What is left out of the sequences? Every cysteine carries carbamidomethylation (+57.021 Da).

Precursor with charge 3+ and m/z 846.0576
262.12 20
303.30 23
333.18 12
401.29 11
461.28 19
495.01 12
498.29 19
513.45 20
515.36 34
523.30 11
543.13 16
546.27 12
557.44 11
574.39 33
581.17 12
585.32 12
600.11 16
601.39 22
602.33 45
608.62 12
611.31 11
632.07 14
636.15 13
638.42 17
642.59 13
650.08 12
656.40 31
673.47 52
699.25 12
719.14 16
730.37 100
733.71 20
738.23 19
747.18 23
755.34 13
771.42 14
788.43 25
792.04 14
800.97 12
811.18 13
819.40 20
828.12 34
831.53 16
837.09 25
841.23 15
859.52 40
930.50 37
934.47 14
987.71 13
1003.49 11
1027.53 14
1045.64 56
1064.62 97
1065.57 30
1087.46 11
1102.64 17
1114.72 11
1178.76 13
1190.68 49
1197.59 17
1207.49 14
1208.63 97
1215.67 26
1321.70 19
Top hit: NFAQLVDPDNTIYDAEGASPN[Deamidated]GAR - 95%
Modified residues: deamidation on N21
Monoisotopic mass: 2535.1514 Da
Mass error: -0.2 ppm
Explained intensity: 50%
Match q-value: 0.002
Precursor neutral mass: 2535.151 Da
Fragment annotation:
262.12 20 b2+
303.30 23 y3+
333.18 12 b3+
401.29 11 y4-NH3+
461.28 19 b4+
495.01 12 unknown
498.29 19 y5-NH3+
513.45 20 unknown
515.36 34 y5+
523.30 11 y11++
543.13 16 unknown
546.27 12 unknown
557.44 11 unknown
574.39 33 b5+
581.17 12 unknown
585.32 12 y6-NH3+
600.11 16 unknown
601.39 22 unknown
602.33 45 y6+
608.62 12 unknown
611.31 11 unknown
632.07 14 unknown
636.15 13 unknown
638.42 17 unknown
642.59 13 unknown
650.08 12 unknown
656.40 31 unknown
673.47 52 y7+ or b6+
699.25 12 unknown
719.14 16 unknown
730.37 100 y8+
733.71 20 unknown
738.23 19 unknown
747.18 23 unknown
755.34 13 unknown
771.42 14 b7-NH3+
788.43 25 b7+
792.04 14 unknown
800.97 12 unknown
811.18 13 unknown
819.40 20 unknown
828.12 34 unknown
831.53 16 unknown
837.09 25 unknown
841.23 15 unknown
859.52 40 y9+
930.50 37 y10+
934.47 14 unknown
987.71 13 unknown
1003.49 11 unknown
1027.53 14 y11-H2O+
1045.64 56 y11+
1064.62 97 unknown
1065.57 30 unknown
1087.46 11 unknown
1102.64 17 y21++
1114.72 11 b10+
1178.76 13 unknown
1190.68 49 unknown
1197.59 17 b11-H2O+
1207.49 14 unknown
1208.63 97 y12+
1215.67 26 b11+
1321.70 19 y13+

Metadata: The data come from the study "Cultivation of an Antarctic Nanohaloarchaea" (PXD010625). The study cultivates the Antarctic nanohaloarchaeon Candidatus Nanohaloarchaeum antarcticus and shows it depends on the haloarchaeal host Halorubrum lacusprofundi. Proteomics of an enrichment co-culture rich in the nanohaloarchaeon assessed its metabolic pathways and the very large SPEARE protein. Protein from one culture was separated by gel electrophoresis into molecular-weight slices, and each slice was analysed. The digesting enzyme was trypsin. Measurements were performed with Orbitrap Fusion Lumos as the instrument. MS2 resolution: low (0.5 m/z tolerance).